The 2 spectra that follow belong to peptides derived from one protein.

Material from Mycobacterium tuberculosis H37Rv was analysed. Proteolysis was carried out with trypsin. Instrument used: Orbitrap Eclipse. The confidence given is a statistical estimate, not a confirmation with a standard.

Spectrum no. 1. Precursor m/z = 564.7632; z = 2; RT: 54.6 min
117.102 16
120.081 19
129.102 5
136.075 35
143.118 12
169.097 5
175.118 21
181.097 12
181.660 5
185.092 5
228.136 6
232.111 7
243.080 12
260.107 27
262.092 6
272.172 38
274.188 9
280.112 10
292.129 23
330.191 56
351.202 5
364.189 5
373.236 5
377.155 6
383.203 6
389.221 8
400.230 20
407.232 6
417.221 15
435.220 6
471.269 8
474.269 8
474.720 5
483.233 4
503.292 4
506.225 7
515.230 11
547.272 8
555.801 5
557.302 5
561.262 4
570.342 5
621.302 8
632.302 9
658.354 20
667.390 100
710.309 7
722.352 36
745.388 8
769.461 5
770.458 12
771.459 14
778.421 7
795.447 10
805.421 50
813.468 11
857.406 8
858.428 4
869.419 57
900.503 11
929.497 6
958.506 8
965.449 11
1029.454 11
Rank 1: VC[Carbamidomethyl]FTM[Oxidation]AEVR, confident
Assignments:
- 120.08: immonium F
- 175.12: y1
- 232.11: a2
- 260.11: b2
- 274.19: y2
- 435.22: y7²⁺
- 474.27: y4
- 483.23: y8-CH4SO²⁺
- 506.23: y8-H2O²⁺
- 515.23: y8²⁺
- 557.30: y5-CH4SO
- 621.30: y5
- 658.35: y6-CH4SO
- 722.35: y6
- 805.42: y7-CH4SO
- 869.42: y7
- 965.45: y8-CH4SO
- 1029.45: y8

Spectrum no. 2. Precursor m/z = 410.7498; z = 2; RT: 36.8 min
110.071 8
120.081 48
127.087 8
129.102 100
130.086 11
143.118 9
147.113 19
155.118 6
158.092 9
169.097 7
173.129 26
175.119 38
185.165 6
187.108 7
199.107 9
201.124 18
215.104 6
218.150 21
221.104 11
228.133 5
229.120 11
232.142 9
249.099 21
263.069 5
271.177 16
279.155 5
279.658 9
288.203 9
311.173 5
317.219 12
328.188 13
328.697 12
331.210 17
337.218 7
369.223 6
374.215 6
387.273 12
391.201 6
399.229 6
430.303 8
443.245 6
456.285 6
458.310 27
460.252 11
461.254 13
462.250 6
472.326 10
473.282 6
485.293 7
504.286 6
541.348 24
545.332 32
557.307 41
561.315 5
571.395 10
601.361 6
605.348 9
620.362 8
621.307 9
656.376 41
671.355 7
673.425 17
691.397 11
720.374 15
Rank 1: FKDIVAK, confident
Assignments:
- 120.08: immonium F
- 129.10: y1-H2O
- 130.09: y1-NH3
- 147.11: y1
- 201.12: y2-NH3
- 218.15: y2
- 317.22: y3
- 328.19: DIV internal
- 337.22: y6²⁺
- 391.20: b3
- 430.30: y4
- 456.29: KDIV internal
- 504.29: b4
- 545.33: y5
- 656.38: b6-H2O
- 673.43: y6

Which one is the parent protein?
Carbamoyl phosphate synthase large chain (carB, P9WPK3).

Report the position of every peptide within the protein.
FKDIVAK (137-143), VCFTMAEVR (153-161).

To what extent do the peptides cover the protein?
covered=16; length=1115 residues; coverage=1%